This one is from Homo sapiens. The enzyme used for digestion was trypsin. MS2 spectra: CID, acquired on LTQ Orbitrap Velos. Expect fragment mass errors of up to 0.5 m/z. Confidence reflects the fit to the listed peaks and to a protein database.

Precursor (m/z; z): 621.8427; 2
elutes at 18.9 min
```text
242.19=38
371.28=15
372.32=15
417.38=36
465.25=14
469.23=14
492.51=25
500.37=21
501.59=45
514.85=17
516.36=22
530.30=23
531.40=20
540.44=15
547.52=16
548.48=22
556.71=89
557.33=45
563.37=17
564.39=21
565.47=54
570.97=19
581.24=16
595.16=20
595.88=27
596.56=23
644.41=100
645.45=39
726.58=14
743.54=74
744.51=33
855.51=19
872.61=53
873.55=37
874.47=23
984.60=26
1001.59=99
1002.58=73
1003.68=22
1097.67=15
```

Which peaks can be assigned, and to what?
242.19 b2, 371.28 b3, 372.32 y6(2+), 417.38 y3, 492.51 y8-H2O(2+), 500.37 b4, 501.59 y8(2+), 530.30 y4, 565.47 y9(2+), 644.41 y5, 645.45 y5+i, 726.58 y6-NH3, 743.54 y6, 744.51 y6+i, 855.51 y7-NH3, 872.61 y7, 873.55 y7+i, 984.60 y8-NH3, 1001.59 y8, 1002.58 y8+i

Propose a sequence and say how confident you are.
{"LQEEVNINRK": "99%"}

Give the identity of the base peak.
m/z 644.41, ion y5, the last 5 residues (NINRK), charge 1+.

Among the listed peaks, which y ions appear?
y3, y4, y5, y6, y7, y8 and y9.